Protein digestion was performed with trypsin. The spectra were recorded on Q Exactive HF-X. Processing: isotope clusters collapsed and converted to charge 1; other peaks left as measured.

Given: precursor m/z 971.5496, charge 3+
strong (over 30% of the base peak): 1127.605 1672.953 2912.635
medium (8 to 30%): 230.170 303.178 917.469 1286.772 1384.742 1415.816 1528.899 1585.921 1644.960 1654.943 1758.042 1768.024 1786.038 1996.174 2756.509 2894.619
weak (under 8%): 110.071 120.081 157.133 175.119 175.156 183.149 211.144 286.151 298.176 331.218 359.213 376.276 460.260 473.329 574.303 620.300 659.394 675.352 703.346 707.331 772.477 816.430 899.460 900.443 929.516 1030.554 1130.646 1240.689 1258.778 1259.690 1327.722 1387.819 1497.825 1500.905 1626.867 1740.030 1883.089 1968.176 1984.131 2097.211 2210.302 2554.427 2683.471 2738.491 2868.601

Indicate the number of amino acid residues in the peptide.
It has 22 residues.

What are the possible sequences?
{"(tmt)-ETNELLK(tmt)ELGSLPLPLSTSEQR": "99%"}

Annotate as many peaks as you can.
- 175.119: y1
- 303.178: y2
- 620.300: y5
- 707.331: y6
- 917.469: y8
- 1030.554: y9
- 1127.605: y10
- 1240.689: y11
- 1327.722: y12
- 1384.742: y13
- 1497.825: y14
- 1626.867: y15
- 1984.131: y16
- 2097.211: y17
- 2210.302: y18
- 2554.427: y21
- 359.213: b1
- 460.260: b2
- 574.303: b3
- 703.346: b4
- 816.430: b5
- 929.516: b6
- 1286.772: b7
- 1415.816: b8
- 1528.899: b9
- 1585.921: b10
- 1672.953: b11
- 1786.038: b12
- 1883.089: b13
- 1996.174: b14
- 286.151: y2-NH3
- 899.460: y8-H2O
- 900.443: y8-NH3
- 1654.943: b11-H2O
- 1768.024: b12-H2O
- 331.218: a1
- 675.352: a4
- 1258.778: a7
- 1387.819: a8
- 1500.905: a9
- 1644.960: a11
- 1758.042: a12
- 1968.176: a14
- 2912.635: prec
- 183.149: internal-LP-CO
- 211.144: internal-LP
- 298.176: internal-SLP
- 230.170: tag ion

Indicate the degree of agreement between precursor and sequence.
The error is -0.1 ppm, given a calculated m/z of 971.5497.

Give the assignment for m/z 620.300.
m/z 620.300 corresponds to y5, i.e. the last 5 residues (TSEQR), charge 1+.

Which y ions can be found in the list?
y1, y2, y5, y6, y8, y9, y10, y11, y12, y13, y14, y15, y16, y17, y18 and y21.

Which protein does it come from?
Syntaxin-12 (STX12, Q86Y82), residues 76 to 97.